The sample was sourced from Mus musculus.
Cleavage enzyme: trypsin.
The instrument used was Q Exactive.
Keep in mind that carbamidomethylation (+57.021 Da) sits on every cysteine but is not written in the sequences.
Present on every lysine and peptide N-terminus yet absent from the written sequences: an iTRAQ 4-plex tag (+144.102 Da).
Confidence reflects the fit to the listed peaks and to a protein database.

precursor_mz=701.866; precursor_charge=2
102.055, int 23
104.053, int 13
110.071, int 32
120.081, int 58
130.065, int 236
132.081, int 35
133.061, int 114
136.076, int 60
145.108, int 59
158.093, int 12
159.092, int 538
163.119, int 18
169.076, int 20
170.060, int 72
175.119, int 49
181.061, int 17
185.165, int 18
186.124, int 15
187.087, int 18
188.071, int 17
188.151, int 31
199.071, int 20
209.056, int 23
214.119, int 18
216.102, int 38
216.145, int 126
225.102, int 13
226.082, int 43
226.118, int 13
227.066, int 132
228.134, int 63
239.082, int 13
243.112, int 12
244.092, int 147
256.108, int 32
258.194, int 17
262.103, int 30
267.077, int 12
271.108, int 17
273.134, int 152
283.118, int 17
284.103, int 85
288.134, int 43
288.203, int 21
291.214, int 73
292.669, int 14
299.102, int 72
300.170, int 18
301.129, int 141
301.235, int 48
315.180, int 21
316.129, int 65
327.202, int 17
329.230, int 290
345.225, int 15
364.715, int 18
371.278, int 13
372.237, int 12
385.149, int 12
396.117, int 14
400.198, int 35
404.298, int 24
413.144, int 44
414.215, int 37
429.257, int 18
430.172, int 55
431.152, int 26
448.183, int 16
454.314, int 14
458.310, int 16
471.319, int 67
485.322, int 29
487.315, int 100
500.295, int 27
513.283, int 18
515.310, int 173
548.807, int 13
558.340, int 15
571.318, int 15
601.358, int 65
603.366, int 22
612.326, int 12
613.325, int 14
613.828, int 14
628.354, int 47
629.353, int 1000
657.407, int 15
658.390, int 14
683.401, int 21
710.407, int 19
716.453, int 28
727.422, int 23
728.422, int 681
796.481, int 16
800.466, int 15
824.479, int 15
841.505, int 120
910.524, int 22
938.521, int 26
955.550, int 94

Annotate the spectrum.
102.06 immonium E
133.06 y1
145.11 cleaved tag
159.09 immonium W
186.12 int. NV-28
188.15 a1
214.12 int. NV
216.15 b1
228.13 int. IN
244.09 y2-18
262.10 y2
273.13 int. WN-28
288.13 int. WE-28
300.17 int. IW
301.13 int. WN
301.24 a2
316.13 int. WE
327.20 int. NVI
329.23 b2
400.20 int. WNV
414.22 int. IWN
430.17 y3-18
431.15 y3-17
448.18 y3
487.32 a3
513.28 int. IWNV
515.31 b3
601.36 a4
612.33 b4-17
629.35 b4
710.41 b5-18
728.42 b5
824.48 b6-17
841.51 b6
938.52 b7-17
955.55 b7

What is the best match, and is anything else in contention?
1. AIWNVINWEN (99%)

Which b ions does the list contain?
b1, b2, b3, b4, b5, b6 and b7.

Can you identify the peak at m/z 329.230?
At m/z 329.230: b2, corresponding to the first 2 residues (AI), charge 1+.

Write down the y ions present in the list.
y1, y2 and y3.